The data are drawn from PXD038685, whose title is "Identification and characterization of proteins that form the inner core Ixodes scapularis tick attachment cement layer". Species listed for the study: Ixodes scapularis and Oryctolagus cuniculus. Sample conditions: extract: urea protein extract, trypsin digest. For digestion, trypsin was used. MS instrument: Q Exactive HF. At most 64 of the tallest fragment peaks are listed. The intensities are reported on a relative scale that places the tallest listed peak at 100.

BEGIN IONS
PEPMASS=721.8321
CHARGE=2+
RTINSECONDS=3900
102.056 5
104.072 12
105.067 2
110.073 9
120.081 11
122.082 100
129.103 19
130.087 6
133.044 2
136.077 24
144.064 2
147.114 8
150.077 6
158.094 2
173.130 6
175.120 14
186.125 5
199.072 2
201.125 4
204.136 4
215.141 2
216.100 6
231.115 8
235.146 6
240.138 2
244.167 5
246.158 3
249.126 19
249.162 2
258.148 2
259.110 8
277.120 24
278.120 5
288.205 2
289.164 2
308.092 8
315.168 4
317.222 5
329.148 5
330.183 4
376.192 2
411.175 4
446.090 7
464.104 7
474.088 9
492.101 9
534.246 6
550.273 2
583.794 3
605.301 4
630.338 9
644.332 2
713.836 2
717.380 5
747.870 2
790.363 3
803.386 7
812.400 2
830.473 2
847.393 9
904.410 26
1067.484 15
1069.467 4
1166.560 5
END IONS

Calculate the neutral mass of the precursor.
1441.650 Da, i.e. (m/z − 1.00728) × 2.

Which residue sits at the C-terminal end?
Arginine (R).

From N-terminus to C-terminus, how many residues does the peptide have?
A total of 13 residues.

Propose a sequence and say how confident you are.
EFVYGGC[Carbamidomethyl]GGNLNR
Certainty: 99%

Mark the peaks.
175.120 -> y1, 289.164 -> y2, 630.338 -> y6, 790.363 -> y7, 847.393 -> y8, 904.410 -> y9, 1067.484 -> y10, 534.246 -> y10++, 1166.560 -> y11, 277.120 -> b2, 376.192 -> b3, 158.094 -> y1-NH3, 259.110 -> b2-H2O, 102.056 -> a1, 249.126 -> a2, 120.081 -> F immonium, 133.044 -> C(cam) immonium, 136.077 -> Y immonium

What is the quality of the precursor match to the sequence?
Calculated m/z: 721.8277; error: +6.1 ppm.